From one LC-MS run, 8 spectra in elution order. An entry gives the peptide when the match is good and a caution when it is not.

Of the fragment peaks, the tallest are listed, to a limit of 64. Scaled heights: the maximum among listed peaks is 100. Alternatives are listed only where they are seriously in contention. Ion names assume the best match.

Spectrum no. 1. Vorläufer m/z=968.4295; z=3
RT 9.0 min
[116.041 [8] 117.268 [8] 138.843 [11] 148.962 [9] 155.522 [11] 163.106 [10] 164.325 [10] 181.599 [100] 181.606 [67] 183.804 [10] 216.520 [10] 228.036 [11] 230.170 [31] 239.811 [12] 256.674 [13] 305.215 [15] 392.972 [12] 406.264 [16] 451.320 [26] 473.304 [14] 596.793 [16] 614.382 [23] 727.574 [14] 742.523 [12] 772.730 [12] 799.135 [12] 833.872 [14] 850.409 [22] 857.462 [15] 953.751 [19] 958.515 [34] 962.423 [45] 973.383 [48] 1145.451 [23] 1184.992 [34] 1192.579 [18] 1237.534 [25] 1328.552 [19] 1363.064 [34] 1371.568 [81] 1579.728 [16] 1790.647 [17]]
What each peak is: y1 (451.32) | y2 (614.38) | y5 (857.46) | y6 (958.52) | y8 (1192.58) | y8 2+ (596.79) | y12 2+ (833.87) | y18 2+ (1184.99) | b1 (406.26) | b5 (850.41) | b8 (1237.53) | precursor-H2O 3+ (962.42) | cleaved tag (305.22)
Best hit: [TMTpro]-TEGEEEEEEEESPDTGGEYK[TMTpro] with a sodium ion in place of a proton (+21.982 Da) (unlocalised)
Estimated probability: 0.40
Precursor neutral mass: 2902.267 Da

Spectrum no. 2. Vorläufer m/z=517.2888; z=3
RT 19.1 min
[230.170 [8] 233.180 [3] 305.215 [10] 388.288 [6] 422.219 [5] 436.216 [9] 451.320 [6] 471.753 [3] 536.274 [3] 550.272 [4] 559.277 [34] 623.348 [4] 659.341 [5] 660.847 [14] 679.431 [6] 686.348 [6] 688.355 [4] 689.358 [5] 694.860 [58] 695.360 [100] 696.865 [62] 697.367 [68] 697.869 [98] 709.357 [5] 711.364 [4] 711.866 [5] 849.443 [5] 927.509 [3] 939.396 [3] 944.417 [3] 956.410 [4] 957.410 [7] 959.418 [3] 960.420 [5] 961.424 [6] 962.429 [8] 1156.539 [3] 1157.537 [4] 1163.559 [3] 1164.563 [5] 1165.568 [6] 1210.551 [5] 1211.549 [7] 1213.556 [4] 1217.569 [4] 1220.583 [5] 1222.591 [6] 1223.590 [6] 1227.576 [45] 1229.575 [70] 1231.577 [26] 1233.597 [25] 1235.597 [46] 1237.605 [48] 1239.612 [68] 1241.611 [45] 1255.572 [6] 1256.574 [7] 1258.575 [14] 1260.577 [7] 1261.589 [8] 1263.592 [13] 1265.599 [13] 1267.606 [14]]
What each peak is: none
Best hit: unidentified
Precursor neutral mass: 1548.845 Da

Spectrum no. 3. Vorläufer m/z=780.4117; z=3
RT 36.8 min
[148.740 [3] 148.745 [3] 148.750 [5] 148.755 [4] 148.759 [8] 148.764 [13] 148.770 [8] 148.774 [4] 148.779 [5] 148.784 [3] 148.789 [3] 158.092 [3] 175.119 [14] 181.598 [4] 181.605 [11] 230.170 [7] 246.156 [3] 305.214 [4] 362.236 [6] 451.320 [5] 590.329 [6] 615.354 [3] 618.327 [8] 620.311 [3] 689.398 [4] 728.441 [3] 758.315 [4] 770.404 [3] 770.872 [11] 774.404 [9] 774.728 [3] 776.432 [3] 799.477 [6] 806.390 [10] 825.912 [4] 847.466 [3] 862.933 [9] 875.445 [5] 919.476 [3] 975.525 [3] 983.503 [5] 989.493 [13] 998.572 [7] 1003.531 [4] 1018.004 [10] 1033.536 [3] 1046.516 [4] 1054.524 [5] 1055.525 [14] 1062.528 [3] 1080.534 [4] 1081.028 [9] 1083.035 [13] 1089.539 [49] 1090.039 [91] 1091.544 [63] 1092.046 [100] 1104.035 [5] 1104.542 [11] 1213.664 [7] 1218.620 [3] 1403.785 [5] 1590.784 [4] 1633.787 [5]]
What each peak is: y1 (175.12) | y2 (246.16) | y5 (615.35) | y6 (728.44) | y7 (799.48) | y9 (998.57) | y11 (1213.66) | y15 2+ (825.91) | y16 2+ (875.45) | y18 2+ (989.49) | b1 (362.24) | b3 (590.33) | b4 (689.40) | b5 (776.43) | b6 (847.47) | b7 (975.53) | y1-NH3 (158.09) | y15-NH3 (1633.79) | precursor-H2O 3+ (774.40) | precursor-NH3 3+ (774.73) | cleaved tag (305.21)
Best hit: [TMTpro]-GPMVSAQESQAQAILQQAR plus a sodium ion in place of a proton (+21.982 Da), site not determined
Estimated probability: 0.90
Precursor neutral mass: 2338.213 Da

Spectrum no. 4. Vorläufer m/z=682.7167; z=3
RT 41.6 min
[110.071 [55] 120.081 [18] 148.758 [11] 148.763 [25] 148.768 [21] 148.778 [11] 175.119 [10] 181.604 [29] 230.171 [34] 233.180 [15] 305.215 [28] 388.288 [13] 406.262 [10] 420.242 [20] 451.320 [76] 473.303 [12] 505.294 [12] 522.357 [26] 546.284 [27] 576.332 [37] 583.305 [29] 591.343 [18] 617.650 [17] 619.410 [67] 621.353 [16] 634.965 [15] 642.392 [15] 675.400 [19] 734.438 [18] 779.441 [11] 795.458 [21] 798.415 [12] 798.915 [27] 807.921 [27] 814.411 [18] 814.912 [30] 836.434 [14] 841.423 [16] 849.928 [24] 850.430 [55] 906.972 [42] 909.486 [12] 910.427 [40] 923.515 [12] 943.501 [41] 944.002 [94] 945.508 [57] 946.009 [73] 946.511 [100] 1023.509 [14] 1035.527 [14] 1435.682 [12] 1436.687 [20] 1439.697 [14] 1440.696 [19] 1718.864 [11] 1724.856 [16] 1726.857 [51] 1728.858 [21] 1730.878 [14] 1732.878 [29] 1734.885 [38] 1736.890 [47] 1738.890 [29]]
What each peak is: none
Best hit: unassigned
Precursor neutral mass: 2045.128 Da

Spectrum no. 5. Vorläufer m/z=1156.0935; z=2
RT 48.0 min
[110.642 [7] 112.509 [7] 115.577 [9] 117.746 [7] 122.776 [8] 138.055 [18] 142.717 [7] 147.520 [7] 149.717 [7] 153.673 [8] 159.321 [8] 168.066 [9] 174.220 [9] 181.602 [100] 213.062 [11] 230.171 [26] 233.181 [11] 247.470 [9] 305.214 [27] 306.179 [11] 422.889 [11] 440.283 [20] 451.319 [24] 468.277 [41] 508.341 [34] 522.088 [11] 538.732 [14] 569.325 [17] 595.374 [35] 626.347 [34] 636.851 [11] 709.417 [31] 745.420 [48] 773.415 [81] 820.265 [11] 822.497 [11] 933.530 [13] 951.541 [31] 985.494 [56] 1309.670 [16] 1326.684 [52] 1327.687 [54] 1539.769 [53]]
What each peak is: y1 (451.32) | y2 (508.34) | y3 (595.37) | y4 (709.42) | y5 (822.50) | y6 (951.54) | y9 (1326.68) | b1 (468.28) | b2 (569.33) | b3 (626.35) | b4 (773.42) | b6 (985.49) | y6-H2O (933.53) | y9-NH3 (1309.67) | a1 (440.28) | a4 (745.42) | cleaved tag (305.21) | y9 M+1 (1327.69)
Best hit: [TMTpro]-YTGFPDPYDELNSGK[TMTpro]
Estimated probability: 0.99
Chemical formula: C93[13C]14H157N19[15N]4O33 | Calculated monoisotopic mass: 2310.1665 Da | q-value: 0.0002 | Precursor neutral mass: 2310.172 Da

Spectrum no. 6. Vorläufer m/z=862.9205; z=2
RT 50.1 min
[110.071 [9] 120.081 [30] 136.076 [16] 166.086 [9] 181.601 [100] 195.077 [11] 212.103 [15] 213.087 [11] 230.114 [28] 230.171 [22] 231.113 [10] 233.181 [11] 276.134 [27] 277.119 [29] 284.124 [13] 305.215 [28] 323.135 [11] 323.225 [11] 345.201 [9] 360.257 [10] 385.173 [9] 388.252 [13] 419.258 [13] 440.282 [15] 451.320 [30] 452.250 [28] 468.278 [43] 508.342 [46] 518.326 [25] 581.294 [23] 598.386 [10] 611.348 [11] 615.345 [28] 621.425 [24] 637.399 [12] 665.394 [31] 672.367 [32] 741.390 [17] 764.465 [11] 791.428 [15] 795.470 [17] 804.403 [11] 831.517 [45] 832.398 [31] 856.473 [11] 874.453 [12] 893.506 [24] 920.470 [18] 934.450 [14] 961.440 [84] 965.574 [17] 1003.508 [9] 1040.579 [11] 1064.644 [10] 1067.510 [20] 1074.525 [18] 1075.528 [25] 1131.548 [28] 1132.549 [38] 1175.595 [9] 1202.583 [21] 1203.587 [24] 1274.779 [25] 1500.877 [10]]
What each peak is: y1 (166.09) | b1 (468.28) | b2 (615.35) | b3 (672.37) | b4 (832.40) | b5 (961.44) | b6 (1074.53) | b7 (1131.55) | b8 (1202.58) | y2-H2O (276.13) | y2-NH3 (277.12) | a1 (440.28) | a4 (804.40) | imm. F (120.08) | imm. Y (136.08) | cleaved tag (305.22) | b7 M+1 (1132.55) | b8 M+1 (1203.59)
Best hit: [TMTpro]-YFGC[Carbamidomethyl]ELGAQTQF
Estimated probability: 0.99
Chemical formula: C72[13C]7H114N16[15N]2O23S | Calculated monoisotopic mass: 1723.8200 Da | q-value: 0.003 | Precursor neutral mass: 1723.826 Da

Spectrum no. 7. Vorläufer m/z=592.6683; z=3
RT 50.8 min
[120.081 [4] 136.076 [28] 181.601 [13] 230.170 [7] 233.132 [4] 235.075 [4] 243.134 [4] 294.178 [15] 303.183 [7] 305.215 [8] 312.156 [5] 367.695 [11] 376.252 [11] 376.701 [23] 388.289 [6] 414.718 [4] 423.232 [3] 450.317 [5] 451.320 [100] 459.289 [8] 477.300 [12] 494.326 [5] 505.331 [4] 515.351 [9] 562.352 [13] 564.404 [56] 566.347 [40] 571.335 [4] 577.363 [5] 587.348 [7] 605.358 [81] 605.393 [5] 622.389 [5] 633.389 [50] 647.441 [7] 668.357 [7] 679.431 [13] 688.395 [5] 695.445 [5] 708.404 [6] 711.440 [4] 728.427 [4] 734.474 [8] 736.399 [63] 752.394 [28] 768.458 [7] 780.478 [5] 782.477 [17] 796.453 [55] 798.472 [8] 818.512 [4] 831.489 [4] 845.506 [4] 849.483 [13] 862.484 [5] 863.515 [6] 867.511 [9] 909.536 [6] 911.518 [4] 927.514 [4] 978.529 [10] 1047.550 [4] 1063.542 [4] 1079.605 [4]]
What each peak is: y1 (451.32) | y2 (564.40) | y3 (711.44) | y4 (798.47) | y5 (927.51) | b1 (376.25) | b2 (477.30) | b3 (605.36) | b4 (736.40) | b5 (849.48) | b6 (978.53) | y3-CH4SO (647.44) | y4-CH4SO (734.47) | y5-CH4SO (863.52) | b2-H2O (459.29) | b3-H2O (587.35) | b7-H2O (1047.55) | a3 (577.36) | a4 (708.40) | precursor-CH4SO 3+ (571.34) | int SM[Oxidation] (235.08) | int LE (243.13) | cleaved tag (305.22)
Best hit: [TMTpro]-ATQMLESM[Oxidation]IK[TMTpro]
Estimated probability: 0.95
Chemical formula: C64[13C]14H136N14[15N]4O23S2 | Calculated monoisotopic mass: 1774.9818 Da | Precursor neutral mass: 1774.983 Da

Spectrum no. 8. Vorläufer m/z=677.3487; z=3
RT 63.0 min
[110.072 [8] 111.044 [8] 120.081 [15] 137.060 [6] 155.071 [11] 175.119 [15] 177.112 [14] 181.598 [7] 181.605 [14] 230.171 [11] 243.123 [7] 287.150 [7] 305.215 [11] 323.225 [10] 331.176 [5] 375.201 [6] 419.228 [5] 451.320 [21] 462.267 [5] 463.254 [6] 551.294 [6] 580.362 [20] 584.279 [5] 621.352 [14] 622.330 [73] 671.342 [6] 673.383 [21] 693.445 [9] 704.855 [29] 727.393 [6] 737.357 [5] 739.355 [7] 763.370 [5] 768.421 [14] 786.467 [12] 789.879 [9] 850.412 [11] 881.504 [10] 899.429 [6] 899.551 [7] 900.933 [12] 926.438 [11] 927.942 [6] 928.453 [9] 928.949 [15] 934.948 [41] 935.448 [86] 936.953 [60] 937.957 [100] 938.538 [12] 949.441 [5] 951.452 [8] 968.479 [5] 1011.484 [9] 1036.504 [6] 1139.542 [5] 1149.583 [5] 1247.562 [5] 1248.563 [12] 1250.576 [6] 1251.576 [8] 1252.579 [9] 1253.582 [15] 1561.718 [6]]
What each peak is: y1 (175.12) | y5 (551.29) | y6 (622.33) | y14 2+ (739.36) | y15 2+ (789.88) | b4 (727.39) | y10-NH3 (1011.48) | y11-NH3 (1139.54) | y15-NH3 (1561.72) | precursor-H2O 3+ (671.34) | imm. F (120.08) | cleaved tag (305.22)
Best hit: [TMTpro]-FTSSFQGIVDAYGVGR + a sodium ion in place of a proton (+21.982 Da) (site open)
Estimated probability: 0.40
Precursor neutral mass: 2029.024 Da

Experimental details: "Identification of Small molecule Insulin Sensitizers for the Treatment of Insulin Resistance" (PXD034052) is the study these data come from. This one is from Mus musculus. For digestion, trypsin was used. Setup: Orbitrap Eclipse, HCD.